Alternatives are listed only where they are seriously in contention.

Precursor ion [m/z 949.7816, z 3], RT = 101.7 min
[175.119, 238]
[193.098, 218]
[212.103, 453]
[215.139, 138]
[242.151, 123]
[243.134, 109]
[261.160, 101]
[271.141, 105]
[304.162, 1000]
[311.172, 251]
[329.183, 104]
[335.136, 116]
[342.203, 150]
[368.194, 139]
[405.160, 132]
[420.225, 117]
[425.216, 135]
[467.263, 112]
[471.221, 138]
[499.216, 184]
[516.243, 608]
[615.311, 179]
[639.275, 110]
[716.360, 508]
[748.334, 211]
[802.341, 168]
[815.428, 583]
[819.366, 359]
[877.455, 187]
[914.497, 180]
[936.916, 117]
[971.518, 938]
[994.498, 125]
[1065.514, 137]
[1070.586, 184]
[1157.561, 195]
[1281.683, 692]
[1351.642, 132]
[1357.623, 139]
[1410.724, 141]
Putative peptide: GYGGITSLQVFEDEGHYENNVISYR
Conf.: probable
Also possible: none
Monoisotopic mass: 2846.3148 Da
Error: +2.9 ppm
Bond coverage: 6 of 24
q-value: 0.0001
Protein: DUF2207 domain-containing protein (HMPREF0397_0905, D5RCH0)
Location: 64-88
Measured neutral mass: 2846.323 Da
Stretches of unproven order: G1-G4, I5-E14, G15-H16, E18-I22, S23-Y24
Ions assigned:
| m/z | ion |
|---|---|
| 175.119 | y1 |
| 425.216 | y3 |
| 994.498 | y8 |
| 1157.561 | y9 |
| 1351.642 | y11 |
| 335.136 | b4 |
| 193.098 | a2 |
Likely also present: AGAAEAANYPFC[Carbamidomethyl]TIEPNVGVVTVPDER (3+, m/z 949.79): b4 271.141, y2 304.162, b6 471.221, y4 516.243, y5 615.311, y6 716.360, y7 815.428, b9 819.366, y8 914.497, y9 971.518, y10 1070.586, y12 1281.683, y13 1410.724

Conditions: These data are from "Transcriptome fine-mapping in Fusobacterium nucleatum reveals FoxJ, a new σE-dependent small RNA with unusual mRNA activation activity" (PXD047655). organism=Fusobacterium nucleatum subsp. nucleatum ATCC 23726. Conditions of this sample: strain: ATCC 23726; material: cells; genome: NZ_CP028109.1. Protein cleavage by trypsin. Fragmentation by HCD; spectra measured on Orbitrap Fusion.